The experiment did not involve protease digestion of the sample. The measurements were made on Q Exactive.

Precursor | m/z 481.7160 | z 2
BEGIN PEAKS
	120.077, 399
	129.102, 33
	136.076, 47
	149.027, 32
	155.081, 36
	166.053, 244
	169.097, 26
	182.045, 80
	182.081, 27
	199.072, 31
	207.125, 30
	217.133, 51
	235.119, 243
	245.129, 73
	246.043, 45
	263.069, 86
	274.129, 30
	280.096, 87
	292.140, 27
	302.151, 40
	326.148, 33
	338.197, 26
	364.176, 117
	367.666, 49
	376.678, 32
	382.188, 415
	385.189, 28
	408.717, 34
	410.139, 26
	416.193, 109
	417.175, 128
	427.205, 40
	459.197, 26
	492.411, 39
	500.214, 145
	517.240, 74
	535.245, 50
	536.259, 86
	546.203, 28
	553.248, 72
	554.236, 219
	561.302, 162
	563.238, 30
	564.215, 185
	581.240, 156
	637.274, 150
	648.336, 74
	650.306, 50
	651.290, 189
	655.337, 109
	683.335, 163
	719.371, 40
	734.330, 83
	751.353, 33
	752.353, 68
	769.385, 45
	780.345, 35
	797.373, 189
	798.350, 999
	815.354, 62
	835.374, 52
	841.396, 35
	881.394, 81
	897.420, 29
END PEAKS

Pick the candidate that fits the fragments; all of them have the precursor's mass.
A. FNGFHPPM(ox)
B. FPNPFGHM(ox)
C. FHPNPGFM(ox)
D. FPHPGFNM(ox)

It is D, FPHPGFNM(ox).

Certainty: 99%
What each peak is: y1 = 166.053 | a2 = 217.133 | b2 = 245.129 | y2-17 = 263.069 | y2 = 280.096 | int HPG = 292.140 | int PGF = 302.151 | b3-18 = 364.176 | b3 = 382.188 | y3-17 = 410.139 | int PGFN = 416.193 | y5-64 = 517.240 | b5 = 536.259 | y5-17 = 564.215 | y5 = 581.240 | int PHPGFN = 650.306 | a6 = 655.337 | b6 = 683.335 | y7-64 = 751.353 | b7-17 = 780.345 | b7 = 797.373 | y7 = 815.354